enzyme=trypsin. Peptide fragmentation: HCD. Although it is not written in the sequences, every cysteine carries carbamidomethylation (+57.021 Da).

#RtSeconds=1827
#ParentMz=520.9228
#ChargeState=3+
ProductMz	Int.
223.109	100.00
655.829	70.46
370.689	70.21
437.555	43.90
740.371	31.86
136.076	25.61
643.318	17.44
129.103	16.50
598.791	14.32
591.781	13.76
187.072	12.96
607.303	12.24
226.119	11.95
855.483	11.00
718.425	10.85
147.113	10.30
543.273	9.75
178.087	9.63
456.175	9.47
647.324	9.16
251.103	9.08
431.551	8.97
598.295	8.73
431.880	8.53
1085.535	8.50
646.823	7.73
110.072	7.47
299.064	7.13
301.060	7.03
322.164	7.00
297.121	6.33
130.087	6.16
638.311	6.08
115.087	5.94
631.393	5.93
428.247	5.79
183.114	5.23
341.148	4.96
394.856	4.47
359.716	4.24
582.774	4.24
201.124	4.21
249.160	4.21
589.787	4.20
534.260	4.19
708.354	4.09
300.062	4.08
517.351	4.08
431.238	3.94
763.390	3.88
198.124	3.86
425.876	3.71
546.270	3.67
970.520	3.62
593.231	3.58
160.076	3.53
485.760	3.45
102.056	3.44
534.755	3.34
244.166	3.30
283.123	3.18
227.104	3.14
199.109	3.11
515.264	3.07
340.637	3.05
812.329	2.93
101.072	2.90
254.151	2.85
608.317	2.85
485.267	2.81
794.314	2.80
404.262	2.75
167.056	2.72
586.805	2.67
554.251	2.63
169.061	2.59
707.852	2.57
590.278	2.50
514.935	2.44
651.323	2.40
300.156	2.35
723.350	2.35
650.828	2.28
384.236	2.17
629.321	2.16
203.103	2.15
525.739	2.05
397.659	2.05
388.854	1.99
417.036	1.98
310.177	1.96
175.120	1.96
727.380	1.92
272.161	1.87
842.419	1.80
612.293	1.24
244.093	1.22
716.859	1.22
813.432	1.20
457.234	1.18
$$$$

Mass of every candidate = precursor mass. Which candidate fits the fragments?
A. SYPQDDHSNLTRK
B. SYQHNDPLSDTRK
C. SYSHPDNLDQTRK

A, that is, SYPQDDHSNLTRK.

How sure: 99%
Ion assignments: [(101.072, "immonium Q"), (110.072, "immonium H"), (129.103, "y_1-H2O"), (130.087, "y_1-NH3"), (136.076, "immonium Y"), (147.113, "y_1"), (198.124, "PQ-CO internal"), (223.109, "a_2"), (226.119, "PQ internal"), (244.093, "QD internal"), (251.103, "b_2"), (341.148, "PQD internal"), (359.716, "y_6^2+"), (404.262, "y_3"), (428.247, "y_7^2+"), (437.555, "y_11^3+"), (456.175, "PQDD internal"), (485.760, "y_8^2+"), (517.351, "y_4"), (534.755, "y_9-NH3^2+"), (543.273, "y_9^2+"), (593.231, "PQDDH internal"), (598.295, "y_10-H2O^2+"), (598.791, "y_10-NH3^2+"), (607.303, "y_10^2+"), (631.393, "y_5"), (646.823, "y_11-H2O^2+"), (647.324, "y_11-NH3^2+"), (655.829, "y_11^2+"), (718.425, "y_6"), (855.483, "y_7"), (970.520, "y_8"), (1085.535, "y_9")]